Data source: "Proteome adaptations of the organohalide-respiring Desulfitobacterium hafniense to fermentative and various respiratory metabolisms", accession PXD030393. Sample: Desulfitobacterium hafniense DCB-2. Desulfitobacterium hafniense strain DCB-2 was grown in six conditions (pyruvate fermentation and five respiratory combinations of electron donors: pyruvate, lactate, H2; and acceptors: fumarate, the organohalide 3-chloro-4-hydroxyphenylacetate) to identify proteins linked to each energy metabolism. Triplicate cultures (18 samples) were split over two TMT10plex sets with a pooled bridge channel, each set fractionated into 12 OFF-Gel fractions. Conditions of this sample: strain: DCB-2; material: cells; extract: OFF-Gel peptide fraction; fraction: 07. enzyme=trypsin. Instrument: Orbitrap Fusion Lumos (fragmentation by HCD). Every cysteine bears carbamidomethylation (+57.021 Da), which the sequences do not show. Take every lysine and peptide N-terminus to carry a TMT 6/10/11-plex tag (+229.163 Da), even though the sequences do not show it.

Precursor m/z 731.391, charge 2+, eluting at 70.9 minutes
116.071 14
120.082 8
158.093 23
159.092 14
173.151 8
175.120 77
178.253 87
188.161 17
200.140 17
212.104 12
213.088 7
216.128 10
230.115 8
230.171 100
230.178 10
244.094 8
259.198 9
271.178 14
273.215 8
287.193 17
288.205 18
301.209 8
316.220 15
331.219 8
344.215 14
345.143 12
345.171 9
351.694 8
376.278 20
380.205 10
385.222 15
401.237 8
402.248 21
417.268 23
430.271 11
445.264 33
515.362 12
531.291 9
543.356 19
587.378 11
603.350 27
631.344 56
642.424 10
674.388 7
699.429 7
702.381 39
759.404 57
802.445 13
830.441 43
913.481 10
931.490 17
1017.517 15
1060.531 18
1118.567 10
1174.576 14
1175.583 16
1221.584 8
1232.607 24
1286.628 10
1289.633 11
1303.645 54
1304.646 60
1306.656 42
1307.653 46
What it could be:
- GGTWAGATENLR 99%
Mods: only the fixed ones; Chemical formula: C60[13C]4H101N18[15N]O20; Calculated mass: 1460.7575 Da; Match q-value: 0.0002; Protein's organism: Desulfitobacterium hafniense; Observed mass: 1460.767 Da; Residues whose order the peaks leave open: none
Annotation: {"158.093": "y1-17", "159.092": "imm(W)", "175.120": "y1", "212.104": "int. GAT-18", "230.115": "int. GAT", "230.171": "whole tag", "244.094": "int. EN", "259.198": "a1", "271.178": "y2-17", "287.193": "b1", "288.205": "y2", "316.220": "a2", "344.215": "b2", "345.143": "int. TEN", "385.222": "y3-17", "402.248": "y3", "417.268": "a3", "445.264": "b3", "531.291": "y4", "603.350": "a4", "631.344": "b4", "674.388": "a5", "702.381": "b5", "759.404": "b6", "802.445": "a7", "830.441": "b7", "913.481": "b8-18", "931.490": "b8", "1017.517": "y9", "1060.531": "b9", "1118.567": "y10", "1174.576": "b10", "1175.583": "y11"}